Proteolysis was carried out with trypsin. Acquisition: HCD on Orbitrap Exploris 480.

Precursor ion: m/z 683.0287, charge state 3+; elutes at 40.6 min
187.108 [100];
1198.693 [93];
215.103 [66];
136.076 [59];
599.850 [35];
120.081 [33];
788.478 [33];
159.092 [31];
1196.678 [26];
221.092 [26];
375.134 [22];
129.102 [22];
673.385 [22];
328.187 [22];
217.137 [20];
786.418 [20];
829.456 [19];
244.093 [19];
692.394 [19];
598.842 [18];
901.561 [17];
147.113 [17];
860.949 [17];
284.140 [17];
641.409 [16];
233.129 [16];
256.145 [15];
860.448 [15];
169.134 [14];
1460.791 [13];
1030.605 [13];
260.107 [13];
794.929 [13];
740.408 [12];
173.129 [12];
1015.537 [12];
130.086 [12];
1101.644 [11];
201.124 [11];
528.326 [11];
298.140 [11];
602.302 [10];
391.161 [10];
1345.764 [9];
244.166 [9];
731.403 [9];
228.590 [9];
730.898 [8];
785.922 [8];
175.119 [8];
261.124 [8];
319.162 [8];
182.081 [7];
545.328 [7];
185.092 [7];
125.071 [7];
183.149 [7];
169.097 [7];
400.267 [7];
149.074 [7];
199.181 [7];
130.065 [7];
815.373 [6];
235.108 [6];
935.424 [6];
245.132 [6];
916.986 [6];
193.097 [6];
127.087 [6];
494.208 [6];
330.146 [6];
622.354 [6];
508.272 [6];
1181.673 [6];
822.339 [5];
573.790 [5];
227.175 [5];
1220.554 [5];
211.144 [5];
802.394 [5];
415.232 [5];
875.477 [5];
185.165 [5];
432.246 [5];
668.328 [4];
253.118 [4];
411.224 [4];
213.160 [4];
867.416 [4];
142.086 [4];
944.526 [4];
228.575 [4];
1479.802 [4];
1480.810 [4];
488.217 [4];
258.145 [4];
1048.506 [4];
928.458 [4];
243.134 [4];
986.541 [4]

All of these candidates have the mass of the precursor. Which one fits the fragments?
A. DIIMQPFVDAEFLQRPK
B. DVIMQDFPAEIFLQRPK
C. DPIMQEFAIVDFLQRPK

The peptide is DVIMQDFPAEIFLQRPK (B). Matched b and y ions by option: 6 for A, 20 for B and 6 for C.

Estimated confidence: confident
Fragment annotation:
F immonium	120.081
y1-H2O	129.102
y1-NH3	130.086
y1	147.113
int(PA)	169.097
int(VI-CO)	185.165
a2	187.108
int(VI)	213.160
b2	215.103
int(IM-CO)	217.137
int(EI)	243.134
int(QD)	244.093
y2	244.166
int(IM)	245.132
int(MQ)	260.107
int(PAE)	298.140
b3	328.187
int(MQD)	375.134
int(QDF)	391.161
y3	400.267
int(PAEI)	411.224
int(IMQD)	488.217
y4	528.326
y10++	599.850
y5	641.409
y11++	673.385
y12++	730.898
y12++ isotope	731.403
y13-H2O++	785.922
y13-NH3++	786.418
y6	788.478
y13++	794.929
y14++	860.448
y14++ isotope	860.949
y7	901.561
y15++	916.986
y8	1030.605
y9	1101.644
y10-NH3	1181.673
y10	1198.693
y11	1345.764
y12	1460.791